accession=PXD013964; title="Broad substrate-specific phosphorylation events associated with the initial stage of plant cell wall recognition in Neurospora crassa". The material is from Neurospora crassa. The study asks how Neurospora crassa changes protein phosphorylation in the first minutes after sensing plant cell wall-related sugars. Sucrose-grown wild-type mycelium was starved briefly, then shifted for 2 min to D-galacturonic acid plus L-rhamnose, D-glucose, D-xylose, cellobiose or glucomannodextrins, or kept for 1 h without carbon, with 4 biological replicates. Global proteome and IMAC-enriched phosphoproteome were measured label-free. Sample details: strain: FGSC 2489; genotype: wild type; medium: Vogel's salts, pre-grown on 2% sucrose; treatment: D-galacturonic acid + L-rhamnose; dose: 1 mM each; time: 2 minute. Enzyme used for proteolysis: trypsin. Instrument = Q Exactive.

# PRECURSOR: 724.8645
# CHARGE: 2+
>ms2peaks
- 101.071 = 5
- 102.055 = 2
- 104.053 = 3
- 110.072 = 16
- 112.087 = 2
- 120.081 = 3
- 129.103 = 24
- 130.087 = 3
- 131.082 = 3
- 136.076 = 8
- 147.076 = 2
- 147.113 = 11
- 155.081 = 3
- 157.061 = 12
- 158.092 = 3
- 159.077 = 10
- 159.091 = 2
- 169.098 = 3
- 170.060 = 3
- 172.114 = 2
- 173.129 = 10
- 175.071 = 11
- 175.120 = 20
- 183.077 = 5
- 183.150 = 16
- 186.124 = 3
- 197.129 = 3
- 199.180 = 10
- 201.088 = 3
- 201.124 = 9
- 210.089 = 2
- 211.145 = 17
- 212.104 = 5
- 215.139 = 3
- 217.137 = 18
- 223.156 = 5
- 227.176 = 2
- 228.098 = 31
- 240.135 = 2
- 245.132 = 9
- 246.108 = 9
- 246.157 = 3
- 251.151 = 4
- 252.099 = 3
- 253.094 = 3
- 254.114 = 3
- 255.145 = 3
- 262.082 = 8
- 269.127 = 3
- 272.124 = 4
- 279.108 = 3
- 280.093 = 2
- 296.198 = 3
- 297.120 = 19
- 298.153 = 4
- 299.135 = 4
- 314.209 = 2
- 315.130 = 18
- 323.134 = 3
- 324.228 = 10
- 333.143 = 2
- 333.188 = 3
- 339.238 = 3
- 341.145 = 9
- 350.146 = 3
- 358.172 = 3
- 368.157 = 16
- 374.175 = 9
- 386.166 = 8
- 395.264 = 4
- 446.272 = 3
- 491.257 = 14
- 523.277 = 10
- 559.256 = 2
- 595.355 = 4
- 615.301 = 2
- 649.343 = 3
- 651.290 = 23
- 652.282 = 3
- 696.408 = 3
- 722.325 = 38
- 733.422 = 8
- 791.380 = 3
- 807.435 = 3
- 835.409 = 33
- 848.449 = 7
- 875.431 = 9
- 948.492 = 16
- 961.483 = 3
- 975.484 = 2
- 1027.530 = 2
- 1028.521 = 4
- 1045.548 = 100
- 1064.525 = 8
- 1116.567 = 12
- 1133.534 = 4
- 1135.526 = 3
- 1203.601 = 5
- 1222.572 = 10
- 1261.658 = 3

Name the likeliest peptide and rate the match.
SSASAPLLAC(cam)GTSAR
Match confidence: near certain

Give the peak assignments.
* 175.12 = y1
* 246.16 = y2
* 333.19 = y3
* 491.26 = y5
* 651.29 = y6
* 722.33 = y7
* 835.41 = y8
* 948.49 = y9
* 1045.55 = y10
* 523.28 = y10++
* 1203.60 = y12
* 175.07 = b2
* 246.11 = b3
* 333.14 = b4
* 158.09 = y1-NH3
* 1027.53 = y10-H2O
* 1028.52 = y10-NH3
* 157.06 = b2-H2O
* 228.10 = b3-H2O
* 315.13 = b4-H2O
* 386.17 = b5-H2O
* 147.08 = a2
* 131.08 = SA-CO internal
* 159.08 = SA internal
* 169.10 = AP internal
* 183.15 = PL-CO internal
* 199.18 = LL-CO internal
* 211.15 = PL internal
* 227.18 = LL internal
* 324.23 = PLL internal
* 395.26 = APLL internal
* 112.09 = imm. R-NH3

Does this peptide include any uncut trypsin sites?
No, none.

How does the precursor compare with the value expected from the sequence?
Error in ppm: +3.8 (calculated m/z 724.8617).

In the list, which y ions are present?
y1, y2, y3, y5, y6, y7, y8, y9, y10 and y12.